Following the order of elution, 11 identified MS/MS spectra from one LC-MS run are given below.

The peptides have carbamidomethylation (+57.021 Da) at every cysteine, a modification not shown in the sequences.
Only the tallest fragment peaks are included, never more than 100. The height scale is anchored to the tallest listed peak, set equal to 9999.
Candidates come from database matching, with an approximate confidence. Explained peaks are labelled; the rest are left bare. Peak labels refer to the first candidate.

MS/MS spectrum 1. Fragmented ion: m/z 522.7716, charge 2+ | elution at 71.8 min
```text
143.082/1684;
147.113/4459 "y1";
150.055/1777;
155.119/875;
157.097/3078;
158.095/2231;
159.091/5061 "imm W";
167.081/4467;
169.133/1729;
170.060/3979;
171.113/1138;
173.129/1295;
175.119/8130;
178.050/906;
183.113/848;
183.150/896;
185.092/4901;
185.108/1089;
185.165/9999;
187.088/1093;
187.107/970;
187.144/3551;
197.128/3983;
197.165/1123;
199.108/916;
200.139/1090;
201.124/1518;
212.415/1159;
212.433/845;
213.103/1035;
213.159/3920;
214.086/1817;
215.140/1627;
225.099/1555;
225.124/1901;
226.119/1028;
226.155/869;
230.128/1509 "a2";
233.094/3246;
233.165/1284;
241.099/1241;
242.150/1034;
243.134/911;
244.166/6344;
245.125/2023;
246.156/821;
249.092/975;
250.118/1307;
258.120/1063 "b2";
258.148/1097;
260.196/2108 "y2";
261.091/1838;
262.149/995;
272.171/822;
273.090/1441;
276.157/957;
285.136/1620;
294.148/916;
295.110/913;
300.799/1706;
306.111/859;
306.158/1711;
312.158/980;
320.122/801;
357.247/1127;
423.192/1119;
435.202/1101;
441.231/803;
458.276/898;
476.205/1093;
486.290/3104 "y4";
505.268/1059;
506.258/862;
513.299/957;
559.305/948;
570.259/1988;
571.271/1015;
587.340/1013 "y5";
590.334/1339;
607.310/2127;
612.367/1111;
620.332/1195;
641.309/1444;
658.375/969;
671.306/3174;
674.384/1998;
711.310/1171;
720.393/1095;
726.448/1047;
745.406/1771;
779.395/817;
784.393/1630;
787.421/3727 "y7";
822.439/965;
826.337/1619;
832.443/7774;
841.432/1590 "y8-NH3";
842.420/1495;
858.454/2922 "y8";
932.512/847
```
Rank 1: WAAETPELK (90%)
Chemical formula: C48H73N11O15; Error: -0.1 ppm; Bond coverage: 6 of 8; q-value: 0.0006

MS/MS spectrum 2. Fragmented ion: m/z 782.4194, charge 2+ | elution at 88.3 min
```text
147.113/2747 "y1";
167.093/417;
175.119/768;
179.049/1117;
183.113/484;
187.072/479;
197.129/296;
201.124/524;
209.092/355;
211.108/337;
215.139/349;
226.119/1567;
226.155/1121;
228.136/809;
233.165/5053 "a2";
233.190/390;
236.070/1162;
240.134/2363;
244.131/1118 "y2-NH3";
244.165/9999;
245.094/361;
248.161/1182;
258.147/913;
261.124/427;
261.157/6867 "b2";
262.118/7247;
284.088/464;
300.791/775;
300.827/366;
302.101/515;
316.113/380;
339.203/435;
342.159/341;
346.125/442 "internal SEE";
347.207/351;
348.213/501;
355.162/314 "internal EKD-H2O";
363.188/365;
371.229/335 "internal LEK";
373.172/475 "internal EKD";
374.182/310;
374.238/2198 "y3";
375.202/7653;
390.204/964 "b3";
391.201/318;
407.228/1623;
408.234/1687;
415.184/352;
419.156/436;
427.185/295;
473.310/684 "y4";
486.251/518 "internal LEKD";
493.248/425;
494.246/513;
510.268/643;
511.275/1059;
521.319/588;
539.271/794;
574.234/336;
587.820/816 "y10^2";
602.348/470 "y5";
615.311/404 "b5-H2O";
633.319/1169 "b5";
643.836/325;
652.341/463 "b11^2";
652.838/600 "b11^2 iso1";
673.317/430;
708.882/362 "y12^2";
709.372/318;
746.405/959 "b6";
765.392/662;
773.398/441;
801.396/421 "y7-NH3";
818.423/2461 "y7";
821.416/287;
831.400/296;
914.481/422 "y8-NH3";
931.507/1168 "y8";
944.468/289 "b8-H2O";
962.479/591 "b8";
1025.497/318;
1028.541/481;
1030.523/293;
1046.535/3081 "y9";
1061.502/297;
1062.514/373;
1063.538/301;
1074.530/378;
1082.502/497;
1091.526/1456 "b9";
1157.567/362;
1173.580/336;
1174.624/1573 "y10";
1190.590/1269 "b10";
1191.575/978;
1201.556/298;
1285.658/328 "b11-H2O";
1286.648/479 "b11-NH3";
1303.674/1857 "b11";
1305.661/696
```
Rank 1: FLEKDISEEVLNK (99%)
Chemical formula: C70H114N16O24; Error: +3.2 ppm; Bond coverage: 11 of 12; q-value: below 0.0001

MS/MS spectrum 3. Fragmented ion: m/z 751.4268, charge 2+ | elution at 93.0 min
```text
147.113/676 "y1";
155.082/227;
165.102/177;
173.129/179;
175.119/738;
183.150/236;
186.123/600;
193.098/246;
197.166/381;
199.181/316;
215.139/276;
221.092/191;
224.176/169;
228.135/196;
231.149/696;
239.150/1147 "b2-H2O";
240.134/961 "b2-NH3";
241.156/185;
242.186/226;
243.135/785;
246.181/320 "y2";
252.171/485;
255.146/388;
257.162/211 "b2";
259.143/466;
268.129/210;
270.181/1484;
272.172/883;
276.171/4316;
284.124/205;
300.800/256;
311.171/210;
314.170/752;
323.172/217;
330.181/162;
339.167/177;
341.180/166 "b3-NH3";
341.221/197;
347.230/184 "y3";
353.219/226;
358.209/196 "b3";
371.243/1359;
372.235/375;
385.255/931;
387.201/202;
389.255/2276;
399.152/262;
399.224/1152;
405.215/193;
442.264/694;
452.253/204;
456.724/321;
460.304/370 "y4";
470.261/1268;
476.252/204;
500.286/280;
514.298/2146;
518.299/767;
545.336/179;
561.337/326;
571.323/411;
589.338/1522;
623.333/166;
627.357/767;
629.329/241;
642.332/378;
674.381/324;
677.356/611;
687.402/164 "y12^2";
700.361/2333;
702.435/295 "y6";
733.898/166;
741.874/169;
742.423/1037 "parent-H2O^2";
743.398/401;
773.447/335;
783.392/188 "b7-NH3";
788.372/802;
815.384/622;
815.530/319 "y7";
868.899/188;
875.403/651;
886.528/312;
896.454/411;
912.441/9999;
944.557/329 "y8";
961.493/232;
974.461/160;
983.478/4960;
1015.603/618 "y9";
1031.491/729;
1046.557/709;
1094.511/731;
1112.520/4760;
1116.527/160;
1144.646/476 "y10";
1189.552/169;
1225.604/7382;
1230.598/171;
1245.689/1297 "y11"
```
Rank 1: QKTEAELLELTVK (90%)
Chemical formula: C66H116N16O23; Error: -0.6 ppm; Bond coverage: 11 of 12; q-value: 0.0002
Apparently also in the isolation window: FKLEAPDADELPR/2 at m/z 750.89, with y1 175.119, y2 272.172, b2 276.171, y3 385.255, b3 389.255, y4 514.298, b4 518.299, b5 589.338, y5 629.329, y6 700.361, y7 815.384, y8 912.441, y9 983.478, y10 1112.520, b10 1116.527, y11 1225.604

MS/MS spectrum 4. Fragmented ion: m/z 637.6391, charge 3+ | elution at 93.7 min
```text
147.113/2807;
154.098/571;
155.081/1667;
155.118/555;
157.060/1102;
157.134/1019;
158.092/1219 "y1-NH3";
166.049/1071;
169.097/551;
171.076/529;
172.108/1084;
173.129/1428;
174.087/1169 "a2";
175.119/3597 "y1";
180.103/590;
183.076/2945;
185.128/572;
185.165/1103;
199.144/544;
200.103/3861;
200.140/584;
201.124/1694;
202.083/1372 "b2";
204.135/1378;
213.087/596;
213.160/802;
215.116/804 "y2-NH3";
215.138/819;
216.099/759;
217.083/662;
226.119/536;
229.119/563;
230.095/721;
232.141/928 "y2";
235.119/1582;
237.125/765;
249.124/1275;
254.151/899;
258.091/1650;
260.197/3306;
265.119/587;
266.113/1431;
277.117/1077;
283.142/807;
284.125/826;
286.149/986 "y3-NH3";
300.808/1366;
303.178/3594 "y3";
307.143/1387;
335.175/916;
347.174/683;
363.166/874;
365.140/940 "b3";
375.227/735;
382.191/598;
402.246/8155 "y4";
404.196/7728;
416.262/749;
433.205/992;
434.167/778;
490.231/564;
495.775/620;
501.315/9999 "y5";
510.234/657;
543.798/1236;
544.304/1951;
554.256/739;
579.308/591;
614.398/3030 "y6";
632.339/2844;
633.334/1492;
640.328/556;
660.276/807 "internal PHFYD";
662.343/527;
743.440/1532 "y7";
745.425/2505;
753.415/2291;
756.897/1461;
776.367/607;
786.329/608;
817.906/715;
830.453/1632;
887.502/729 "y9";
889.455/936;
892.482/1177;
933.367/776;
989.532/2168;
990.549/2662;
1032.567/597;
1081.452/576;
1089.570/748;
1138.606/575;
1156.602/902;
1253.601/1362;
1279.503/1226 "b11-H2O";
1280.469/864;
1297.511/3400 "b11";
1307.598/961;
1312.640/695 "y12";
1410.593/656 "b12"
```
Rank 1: NSYPHFYDGSEIVVAGR (99%)
Chemical formula: C86H123N23O27; Error: -0.2 ppm; Bond coverage: 11 of 16; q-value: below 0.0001; Source protein: Inter-alpha-trypsin inhibitor heavy chain H3 (Itih3, Q63416); Species: Rattus norvegicus

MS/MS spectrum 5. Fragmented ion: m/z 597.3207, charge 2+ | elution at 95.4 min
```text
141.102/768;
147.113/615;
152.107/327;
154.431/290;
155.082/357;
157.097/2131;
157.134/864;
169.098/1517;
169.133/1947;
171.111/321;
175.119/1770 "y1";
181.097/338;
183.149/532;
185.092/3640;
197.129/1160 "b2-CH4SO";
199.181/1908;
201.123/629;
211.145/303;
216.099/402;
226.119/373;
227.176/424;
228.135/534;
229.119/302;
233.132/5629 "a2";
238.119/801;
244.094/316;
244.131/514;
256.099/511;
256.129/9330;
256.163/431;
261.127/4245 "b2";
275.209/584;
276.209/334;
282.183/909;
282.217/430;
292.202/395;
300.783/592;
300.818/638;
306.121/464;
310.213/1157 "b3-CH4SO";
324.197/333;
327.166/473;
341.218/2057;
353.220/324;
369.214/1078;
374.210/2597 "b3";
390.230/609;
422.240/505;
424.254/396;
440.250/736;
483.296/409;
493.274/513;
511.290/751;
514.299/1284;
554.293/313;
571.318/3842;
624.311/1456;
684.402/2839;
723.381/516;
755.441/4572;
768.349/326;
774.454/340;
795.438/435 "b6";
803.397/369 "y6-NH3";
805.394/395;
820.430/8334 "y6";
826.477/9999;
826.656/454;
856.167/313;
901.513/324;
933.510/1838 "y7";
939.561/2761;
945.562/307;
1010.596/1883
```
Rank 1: M[Oxidation]LLHQRSHR (90%)
Chemical formula: C49H84N20O13S; Error: +1.8 ppm; Bond coverage: 4 of 8; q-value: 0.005
Apparently also in the isolation window: SPAIAALGPIER/2 at m/z 597.85, with b2 185.092, b3 256.129, b4 369.214, b5 440.250, b6 511.290, y4 514.299, y5 571.318, y6 684.402, y7 755.441, y8 826.477, y9 939.561, y10 1010.596

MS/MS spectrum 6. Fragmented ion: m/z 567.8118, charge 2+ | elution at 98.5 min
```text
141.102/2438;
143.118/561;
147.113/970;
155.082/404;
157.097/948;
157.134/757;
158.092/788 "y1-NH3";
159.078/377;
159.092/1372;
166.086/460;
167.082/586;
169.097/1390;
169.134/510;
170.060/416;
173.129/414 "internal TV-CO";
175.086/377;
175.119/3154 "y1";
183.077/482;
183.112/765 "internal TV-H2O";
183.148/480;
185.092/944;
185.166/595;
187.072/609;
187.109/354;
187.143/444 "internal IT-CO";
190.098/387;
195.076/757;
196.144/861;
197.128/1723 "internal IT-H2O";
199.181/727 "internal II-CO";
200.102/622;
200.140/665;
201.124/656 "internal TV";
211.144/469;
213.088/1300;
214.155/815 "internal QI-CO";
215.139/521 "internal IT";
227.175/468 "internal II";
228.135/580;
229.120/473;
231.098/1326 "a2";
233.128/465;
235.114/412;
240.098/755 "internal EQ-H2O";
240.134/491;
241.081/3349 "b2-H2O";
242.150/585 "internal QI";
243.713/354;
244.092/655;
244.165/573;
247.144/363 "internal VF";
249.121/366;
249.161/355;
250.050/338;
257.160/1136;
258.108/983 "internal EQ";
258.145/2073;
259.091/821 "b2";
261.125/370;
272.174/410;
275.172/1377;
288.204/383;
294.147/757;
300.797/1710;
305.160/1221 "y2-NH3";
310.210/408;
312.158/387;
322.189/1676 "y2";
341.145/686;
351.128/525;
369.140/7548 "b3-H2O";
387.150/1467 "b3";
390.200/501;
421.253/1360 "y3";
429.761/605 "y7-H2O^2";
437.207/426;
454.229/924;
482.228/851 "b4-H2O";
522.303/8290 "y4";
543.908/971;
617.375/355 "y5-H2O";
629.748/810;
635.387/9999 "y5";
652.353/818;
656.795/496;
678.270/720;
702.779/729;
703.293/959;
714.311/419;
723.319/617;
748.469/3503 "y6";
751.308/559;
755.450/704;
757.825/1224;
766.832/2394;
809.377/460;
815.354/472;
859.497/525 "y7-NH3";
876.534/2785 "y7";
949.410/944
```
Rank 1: EEQIITVFR (99%)
Chemical formula: C51H83N13O16; Error: +0.9 ppm; Bond coverage: 7 of 8; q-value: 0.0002; Source protein: Endoribonuclease LACTB2 (Lactb2, Q561R9); Species: Rattus norvegicus

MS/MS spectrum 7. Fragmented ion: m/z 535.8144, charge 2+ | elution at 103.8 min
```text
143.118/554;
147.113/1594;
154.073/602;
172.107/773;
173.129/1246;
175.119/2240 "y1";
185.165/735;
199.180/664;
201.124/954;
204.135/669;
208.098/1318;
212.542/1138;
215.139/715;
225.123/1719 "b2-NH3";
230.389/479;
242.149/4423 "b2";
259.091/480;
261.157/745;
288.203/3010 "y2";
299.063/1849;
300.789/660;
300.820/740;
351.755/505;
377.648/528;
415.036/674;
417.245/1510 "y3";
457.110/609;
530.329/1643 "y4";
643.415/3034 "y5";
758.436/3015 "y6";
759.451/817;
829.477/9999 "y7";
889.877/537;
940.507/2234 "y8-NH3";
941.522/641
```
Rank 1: LQADLLELR (99%)
Chemical formula: C47H83N13O15; Error: +1.0 ppm; Bond coverage: 7 of 8; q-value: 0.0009; Source protein: peptidylprolyl isomerase (Fkbp15, A0A8I6A7U0); Species: Rattus norvegicus

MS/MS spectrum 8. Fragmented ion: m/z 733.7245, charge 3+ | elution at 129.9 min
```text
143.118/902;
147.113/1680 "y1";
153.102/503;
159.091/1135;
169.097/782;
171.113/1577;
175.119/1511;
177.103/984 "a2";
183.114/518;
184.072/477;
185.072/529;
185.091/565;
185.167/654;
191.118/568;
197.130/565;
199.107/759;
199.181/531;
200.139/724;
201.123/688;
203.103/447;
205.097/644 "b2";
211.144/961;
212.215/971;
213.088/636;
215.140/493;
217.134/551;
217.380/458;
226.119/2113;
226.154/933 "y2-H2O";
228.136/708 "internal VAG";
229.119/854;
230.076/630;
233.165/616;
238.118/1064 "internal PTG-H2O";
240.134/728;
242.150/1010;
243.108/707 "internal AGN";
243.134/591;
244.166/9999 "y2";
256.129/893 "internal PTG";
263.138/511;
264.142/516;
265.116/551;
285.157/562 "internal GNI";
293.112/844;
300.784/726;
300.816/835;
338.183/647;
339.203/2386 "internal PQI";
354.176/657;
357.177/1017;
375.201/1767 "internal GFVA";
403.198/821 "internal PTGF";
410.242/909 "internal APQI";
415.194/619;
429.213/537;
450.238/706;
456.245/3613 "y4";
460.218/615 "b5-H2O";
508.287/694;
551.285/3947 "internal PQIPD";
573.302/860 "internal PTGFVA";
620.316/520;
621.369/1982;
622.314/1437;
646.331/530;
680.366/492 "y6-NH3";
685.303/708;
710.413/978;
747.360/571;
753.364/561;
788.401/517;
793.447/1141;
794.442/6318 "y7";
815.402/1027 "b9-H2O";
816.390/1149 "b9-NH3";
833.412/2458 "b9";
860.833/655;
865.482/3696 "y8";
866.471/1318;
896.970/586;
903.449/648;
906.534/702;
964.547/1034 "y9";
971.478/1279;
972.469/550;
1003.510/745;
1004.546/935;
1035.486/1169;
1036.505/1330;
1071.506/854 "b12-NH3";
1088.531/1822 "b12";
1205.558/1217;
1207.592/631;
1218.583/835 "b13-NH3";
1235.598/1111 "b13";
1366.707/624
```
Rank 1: FGSSVAGNIPTGFVAPQIPDPK (90%)
Chemical formula: C101H155N25O30; Error: +6.6 ppm; Bond coverage: 9 of 21; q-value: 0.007; Source protein: Sulfate anion transporter 1 (Slc26a1, P45380); Species: Rattus norvegicus

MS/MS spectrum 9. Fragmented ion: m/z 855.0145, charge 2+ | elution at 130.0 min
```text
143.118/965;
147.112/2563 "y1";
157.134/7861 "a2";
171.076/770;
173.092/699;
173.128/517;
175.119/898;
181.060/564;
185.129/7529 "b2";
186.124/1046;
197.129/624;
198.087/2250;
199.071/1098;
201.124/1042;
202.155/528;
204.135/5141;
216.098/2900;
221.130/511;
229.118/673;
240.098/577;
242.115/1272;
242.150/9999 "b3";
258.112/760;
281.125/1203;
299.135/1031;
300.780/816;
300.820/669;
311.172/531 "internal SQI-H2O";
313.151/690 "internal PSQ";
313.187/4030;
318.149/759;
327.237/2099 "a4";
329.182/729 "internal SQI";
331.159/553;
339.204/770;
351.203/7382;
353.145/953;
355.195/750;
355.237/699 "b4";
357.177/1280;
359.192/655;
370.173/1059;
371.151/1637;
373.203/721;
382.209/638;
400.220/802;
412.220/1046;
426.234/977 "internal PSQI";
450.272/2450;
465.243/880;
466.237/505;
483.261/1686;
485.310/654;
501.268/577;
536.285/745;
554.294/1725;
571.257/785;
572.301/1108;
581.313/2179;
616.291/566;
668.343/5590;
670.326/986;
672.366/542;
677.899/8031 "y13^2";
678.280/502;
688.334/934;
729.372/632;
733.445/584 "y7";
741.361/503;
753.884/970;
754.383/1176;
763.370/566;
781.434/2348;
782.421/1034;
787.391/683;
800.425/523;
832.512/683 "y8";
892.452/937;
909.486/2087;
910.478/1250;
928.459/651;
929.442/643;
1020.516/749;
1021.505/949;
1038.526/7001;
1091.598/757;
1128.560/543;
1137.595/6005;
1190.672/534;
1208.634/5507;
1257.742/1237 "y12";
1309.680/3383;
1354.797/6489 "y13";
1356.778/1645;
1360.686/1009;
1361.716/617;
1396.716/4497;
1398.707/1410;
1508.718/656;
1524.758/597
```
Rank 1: AIGLPPSQIVTITATVK (90%)
Chemical formula: C78H137N19O23; Error: +0.6 ppm; Bond coverage: 7 of 16; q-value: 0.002
Apparently also in the isolation window: ALQSTAVEQISMVFGK/2 at m/z 854.95, with y2 204.135, b3 313.187, y3 351.203, b4 400.220, y4 450.272, b5 501.268, b6 572.301, y5 581.313, y6 668.343, y8 909.486, y9 1038.526, y10 1137.595, y11 1208.634, y12 1309.680, y13 1396.716

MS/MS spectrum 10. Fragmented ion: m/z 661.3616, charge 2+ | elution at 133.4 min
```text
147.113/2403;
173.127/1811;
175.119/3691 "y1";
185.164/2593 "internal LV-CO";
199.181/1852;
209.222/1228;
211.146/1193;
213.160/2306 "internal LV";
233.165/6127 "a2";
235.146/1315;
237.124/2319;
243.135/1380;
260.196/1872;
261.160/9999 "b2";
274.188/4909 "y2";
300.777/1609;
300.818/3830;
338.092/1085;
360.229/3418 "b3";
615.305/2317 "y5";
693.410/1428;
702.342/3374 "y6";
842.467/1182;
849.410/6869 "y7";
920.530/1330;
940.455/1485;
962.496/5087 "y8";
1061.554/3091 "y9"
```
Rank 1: FLVLFSPEDVR (99%)
Chemical formula: C63H96N14O17; Error: +0.6 ppm; Bond coverage: 7 of 10; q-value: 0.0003

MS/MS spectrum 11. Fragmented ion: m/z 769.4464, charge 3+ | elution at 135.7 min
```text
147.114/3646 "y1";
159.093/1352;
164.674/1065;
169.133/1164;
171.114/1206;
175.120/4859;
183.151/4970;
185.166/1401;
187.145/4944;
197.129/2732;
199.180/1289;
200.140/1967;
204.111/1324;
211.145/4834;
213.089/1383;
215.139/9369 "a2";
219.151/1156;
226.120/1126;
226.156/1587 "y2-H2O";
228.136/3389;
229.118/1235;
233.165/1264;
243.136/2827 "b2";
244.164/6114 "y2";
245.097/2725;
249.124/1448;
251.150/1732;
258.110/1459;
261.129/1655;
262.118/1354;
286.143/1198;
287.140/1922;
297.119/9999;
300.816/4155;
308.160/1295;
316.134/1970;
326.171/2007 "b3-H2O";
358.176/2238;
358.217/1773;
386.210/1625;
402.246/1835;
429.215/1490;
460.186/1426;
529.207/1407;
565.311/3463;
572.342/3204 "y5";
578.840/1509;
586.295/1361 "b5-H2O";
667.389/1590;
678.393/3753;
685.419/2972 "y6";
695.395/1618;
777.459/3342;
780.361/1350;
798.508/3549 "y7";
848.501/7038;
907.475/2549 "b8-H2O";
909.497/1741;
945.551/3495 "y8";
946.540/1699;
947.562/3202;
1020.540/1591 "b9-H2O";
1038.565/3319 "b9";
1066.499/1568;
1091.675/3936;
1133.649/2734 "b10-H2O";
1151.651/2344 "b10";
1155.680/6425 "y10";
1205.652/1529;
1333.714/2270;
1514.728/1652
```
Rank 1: ELTLM[Oxidation]ALHIIPLM[Oxidation]LLTINPK (90%)
Chemical formula: C106H184N24O28S2; Error: +0.9 ppm; Bond coverage: 9 of 19; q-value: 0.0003
Apparently also in the isolation window: QGQYSPMAIEEQVAVIYAGVR/3 at m/z 770.39, with y1 175.120, y4 402.246, y5 565.311, y6 678.393, y7 777.459, y8 848.501, y9 947.562, y12 1333.714

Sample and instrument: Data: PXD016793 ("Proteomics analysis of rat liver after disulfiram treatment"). Sample from Rattus norvegicus. Recorded for this sample: strain: Sprague-Dawley; material: liver; treatment: none (standard diet alone); dose: 0 mg/kg body weight; medium: standard diet; time: 12 weeks. Proteins were proteolysed with trypsin. MS instrument: Q Exactive | fragmentation: HCD.